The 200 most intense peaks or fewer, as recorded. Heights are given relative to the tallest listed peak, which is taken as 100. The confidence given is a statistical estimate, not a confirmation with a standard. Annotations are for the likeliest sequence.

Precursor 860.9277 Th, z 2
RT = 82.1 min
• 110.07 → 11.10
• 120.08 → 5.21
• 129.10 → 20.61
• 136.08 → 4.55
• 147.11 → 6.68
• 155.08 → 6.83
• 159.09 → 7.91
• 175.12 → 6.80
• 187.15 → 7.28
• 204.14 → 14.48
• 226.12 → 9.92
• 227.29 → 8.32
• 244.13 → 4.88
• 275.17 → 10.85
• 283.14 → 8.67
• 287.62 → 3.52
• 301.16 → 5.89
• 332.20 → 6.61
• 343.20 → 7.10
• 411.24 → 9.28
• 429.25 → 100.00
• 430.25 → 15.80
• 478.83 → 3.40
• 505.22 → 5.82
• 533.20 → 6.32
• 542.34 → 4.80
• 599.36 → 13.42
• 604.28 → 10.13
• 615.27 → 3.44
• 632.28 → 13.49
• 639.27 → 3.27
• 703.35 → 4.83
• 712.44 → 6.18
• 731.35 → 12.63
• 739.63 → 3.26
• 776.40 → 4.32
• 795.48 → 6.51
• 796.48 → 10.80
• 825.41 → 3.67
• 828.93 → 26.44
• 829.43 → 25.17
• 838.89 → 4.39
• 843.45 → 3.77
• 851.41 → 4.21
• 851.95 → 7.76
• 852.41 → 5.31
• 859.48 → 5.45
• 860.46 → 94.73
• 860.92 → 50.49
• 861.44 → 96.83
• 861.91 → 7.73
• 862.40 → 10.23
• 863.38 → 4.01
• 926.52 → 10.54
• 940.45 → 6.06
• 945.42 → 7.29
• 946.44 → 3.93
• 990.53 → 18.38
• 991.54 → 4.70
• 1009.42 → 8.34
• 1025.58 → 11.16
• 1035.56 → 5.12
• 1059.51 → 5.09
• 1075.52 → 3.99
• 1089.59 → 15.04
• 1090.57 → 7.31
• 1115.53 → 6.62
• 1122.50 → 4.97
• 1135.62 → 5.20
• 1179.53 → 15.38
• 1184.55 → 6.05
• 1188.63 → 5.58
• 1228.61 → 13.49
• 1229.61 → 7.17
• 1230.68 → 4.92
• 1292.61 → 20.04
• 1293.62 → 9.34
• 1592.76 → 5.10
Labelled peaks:
147.11: y1
204.14: y2
275.17: y3
332.20: y4
429.25: y5
542.34: y6
599.36: y7
712.44: y8
990.53: y10
1089.59: y11
1592.76: y15
244.13: b2
533.20: b4
632.28: b5
731.35: b6
1009.42: b8
505.22: b8(2+)
1122.50: b9
1179.53: b10
1292.61: b11
129.10: y1-H2O
795.48: y9-CH4SO
926.52: y10-CH4SO
1025.58: y11-CH4SO
226.12: b2-H2O
945.42: b8-CH4SO
1115.53: b10-CH4SO
1228.61: b11-CH4SO
604.28: a5
703.35: a6
828.93: precursor-CH4SO(2+)
852.41: precursor-NH3(2+)
155.08: int(PG)
283.14: int(PGAG)
430.25: y5 13C
1229.61: b11-CH4SO 13C
1293.62: b11 13C
Peptide candidates:
* KDC(+57.02)EVVMM(+15.99)IGLPGAGK	toss-up
* KDC(+57.02)EVVM(+15.99)MIGLPGAGK	long shot
The site of the modification is ambiguous.
Source protein: Heterogeneous nuclear ribonucleoprotein U (HNRNPU, Q00839); Protein's organism: Homo sapiens; Observed mass: 1719.841 Da

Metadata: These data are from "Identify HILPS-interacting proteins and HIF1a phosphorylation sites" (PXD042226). Biological source: Homo sapiens. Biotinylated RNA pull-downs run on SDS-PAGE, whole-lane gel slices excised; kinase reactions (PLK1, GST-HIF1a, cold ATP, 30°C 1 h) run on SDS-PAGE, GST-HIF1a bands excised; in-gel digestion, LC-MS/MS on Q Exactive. The sample: material: RNA pull-down eluate; treatment: bait: biotinylated sense HILPS RNA. Proteolytic enzyme: trypsin. Mass spectrometer Q Exactive, fragmentation HCD.